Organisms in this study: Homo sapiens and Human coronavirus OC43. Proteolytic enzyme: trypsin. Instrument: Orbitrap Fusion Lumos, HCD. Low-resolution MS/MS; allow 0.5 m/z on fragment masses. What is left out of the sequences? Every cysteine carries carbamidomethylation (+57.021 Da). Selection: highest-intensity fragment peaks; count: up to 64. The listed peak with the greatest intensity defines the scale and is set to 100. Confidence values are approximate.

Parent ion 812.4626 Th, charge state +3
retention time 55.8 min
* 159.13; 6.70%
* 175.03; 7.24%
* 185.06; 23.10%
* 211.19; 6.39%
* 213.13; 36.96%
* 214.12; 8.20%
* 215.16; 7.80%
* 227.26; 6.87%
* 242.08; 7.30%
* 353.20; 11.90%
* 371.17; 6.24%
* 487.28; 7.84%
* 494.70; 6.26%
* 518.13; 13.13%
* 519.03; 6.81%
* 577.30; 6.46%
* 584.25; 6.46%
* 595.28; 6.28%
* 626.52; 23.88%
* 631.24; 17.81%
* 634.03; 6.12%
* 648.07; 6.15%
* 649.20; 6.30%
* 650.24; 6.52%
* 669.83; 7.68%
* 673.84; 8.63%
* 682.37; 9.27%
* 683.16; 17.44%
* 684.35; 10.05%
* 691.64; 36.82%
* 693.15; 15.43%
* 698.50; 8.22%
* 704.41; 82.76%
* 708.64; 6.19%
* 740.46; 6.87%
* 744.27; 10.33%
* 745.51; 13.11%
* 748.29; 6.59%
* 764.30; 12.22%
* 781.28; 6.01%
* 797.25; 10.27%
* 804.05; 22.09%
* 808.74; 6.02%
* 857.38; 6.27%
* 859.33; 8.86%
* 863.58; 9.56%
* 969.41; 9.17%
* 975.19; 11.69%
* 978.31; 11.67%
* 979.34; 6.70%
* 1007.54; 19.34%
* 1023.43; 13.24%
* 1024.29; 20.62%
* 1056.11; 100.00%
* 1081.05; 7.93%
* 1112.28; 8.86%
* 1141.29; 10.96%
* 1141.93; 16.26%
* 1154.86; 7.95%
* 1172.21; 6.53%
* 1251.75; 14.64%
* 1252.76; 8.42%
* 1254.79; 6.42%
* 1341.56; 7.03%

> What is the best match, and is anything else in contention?
1. IVLPPEYPM[+15.9949]KPPSIILLTANGR	confident

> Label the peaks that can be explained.
y19^3 704.41; b2 213.13; y12^2 626.52; a2 185.06; y18^2 1007.54; y6 631.24; y12 1251.75; y5 518.13; y14^2 764.30; y7 744.27; y20^2 1112.28; y12 isotope 1252.76; y1 175.03; b6 649.20; y8 857.38

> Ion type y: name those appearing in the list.
y1, y5, y6, y7, y8, y12, y14, y18, y19 and y20.